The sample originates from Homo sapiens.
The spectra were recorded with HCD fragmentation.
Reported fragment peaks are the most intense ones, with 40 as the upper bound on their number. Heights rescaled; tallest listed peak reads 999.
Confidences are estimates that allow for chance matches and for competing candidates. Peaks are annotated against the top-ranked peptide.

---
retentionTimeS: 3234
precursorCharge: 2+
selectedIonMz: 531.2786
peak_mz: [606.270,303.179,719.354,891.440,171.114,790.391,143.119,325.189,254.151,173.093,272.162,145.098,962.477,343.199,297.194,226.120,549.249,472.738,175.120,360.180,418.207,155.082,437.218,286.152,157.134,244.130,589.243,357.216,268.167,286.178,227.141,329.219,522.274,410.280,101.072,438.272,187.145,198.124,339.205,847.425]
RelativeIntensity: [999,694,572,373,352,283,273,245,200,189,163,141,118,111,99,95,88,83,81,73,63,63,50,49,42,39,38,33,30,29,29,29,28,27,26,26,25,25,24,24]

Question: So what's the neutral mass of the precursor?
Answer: With 1.00728 as the proton mass, (m/z − 1.00728) × 2 = 1060.543 Da.

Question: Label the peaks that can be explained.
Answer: 175.120 y1, 303.179 y2, 418.207 y3, 549.249 y4, 606.270 y5, 719.354 y6, 360.180 y6^2, 790.391 y7, 891.440 y8, 962.477 y9, 171.114 b2, 272.162 b3, 343.199 b4, 286.152 y2-NH3, 589.243 y5-NH3, 437.218 y8-H2O^2, 472.738 y9-H2O^2, 254.151 b3-H2O, 325.189 b4-H2O, 438.272 b5-H2O, 143.119 a2, 522.274 precursor-H2O^2, 145.098 AT-CO internal, 155.082 AT-H2O internal, 173.093 AT internal, 226.120 ATA-H2O internal, 244.130 ATA internal, 268.167 TAI-H2O internal, 286.178 TAI internal, 357.216 ATAI internal, 101.072 Imm-Q

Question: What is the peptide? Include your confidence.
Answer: VATAIGMDQR
Match probability: 0.99

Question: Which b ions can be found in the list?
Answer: b2, b3 and b4.

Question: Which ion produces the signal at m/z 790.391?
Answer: What appears at m/z 790.391 is y7, namely the last 7 residues (AIGMDQR), charge 1+.